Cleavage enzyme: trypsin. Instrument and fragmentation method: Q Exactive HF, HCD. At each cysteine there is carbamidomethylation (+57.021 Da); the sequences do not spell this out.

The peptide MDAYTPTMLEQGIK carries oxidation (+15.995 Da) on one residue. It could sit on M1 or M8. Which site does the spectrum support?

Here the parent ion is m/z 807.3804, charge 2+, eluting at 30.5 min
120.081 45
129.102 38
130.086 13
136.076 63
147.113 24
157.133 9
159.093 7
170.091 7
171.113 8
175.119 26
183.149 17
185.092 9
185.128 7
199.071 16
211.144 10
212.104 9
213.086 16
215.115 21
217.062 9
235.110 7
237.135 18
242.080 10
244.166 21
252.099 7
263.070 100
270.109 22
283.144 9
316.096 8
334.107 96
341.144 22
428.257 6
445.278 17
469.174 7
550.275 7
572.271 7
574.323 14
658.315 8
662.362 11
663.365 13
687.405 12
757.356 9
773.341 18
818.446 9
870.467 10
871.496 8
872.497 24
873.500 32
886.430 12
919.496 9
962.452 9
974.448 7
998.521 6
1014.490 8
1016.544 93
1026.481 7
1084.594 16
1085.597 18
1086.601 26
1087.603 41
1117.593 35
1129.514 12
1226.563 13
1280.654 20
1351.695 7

b2 at 263.070, b3 at 334.107 and y9 at 1016.544 will fit M1 but will not fit M8. The modification resides on M1; written in full, M(+15.99)DAYTPTMLEQGIK.

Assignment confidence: 0.99
Fragment annotation:
  129.10 y1-H2O
  130.09 y1-NH3
  136.08 imm(Y)
  147.11 y1
  171.11 internal-GI
  199.07 b2-CH4SO
  235.11 internal-AY
  263.07 b2
  270.11 b3-CH4SO
  316.10 b3-H2O
  334.11 b3
  445.28 y4
  572.27 internal-PTMLE
  574.32 y5
  687.41 y6
  818.45 y7
  919.50 y8
  1016.54 y9
  1117.59 y10
  1280.65 y11
  1351.70 y12